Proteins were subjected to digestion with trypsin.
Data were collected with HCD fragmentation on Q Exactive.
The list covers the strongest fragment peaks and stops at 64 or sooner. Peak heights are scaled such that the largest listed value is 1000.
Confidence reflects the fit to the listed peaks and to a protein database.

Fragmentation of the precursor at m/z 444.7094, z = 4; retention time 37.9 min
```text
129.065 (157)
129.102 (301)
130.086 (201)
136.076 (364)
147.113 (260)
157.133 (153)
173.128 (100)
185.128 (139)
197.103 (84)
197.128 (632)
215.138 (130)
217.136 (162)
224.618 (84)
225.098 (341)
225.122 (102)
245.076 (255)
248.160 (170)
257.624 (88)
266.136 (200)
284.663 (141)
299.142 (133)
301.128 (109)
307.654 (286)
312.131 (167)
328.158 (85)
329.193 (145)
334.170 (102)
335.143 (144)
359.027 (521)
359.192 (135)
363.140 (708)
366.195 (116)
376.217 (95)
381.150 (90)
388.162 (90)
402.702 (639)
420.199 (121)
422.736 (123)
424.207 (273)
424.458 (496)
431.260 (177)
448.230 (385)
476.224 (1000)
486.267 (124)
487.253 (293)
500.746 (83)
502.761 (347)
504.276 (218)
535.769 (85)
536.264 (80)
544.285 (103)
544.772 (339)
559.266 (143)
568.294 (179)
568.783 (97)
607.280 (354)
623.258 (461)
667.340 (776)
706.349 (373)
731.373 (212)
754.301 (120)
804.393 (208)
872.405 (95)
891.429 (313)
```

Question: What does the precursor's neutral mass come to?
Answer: The m/z less the proton mass (1.00728), all multiplied by 4, is 1774.808 Da.

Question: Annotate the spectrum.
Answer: y1 = 147.11; y2 = 248.16; y3 = 376.22; y4 = 504.28; y5 = 667.34; y5++ = 334.17; y6 = 804.39; y6++ = 402.70; y7 = 891.43; y8++ = 502.76; b3 = 381.15; y1-H2O = 129.10; y1-NH3 = 130.09; y3-NH3 = 359.19; y4-H2O = 486.27; y4-NH3 = 487.25; b3-H2O = 363.14; b4-H2O = 476.22; b5-H2O = 623.26; b5-H2O++ = 312.13; b6-H2O = 754.30; internal-SH-CO = 197.10; internal-SH = 225.10; internal-HY = 301.13; internal-SHY = 388.16; imm Y = 136.08

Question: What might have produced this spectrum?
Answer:
- ENHLM(+15.99)MLSHYQQTK	probable, 95%
- ENHLMM(+15.99)LSHYQQTK	outside chance, 5%
The doubt is over which residue is modified.

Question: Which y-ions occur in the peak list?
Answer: y1, y2, y3, y4, y5, y6, y7 and y8.

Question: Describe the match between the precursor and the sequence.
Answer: Referenced to the computed m/z of 444.7105, the error is -2.6 ppm.

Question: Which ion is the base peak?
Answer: Identity of m/z 476.224: b4-H2O - the first 4 residues (ENHL), charge 1+ after loss of water.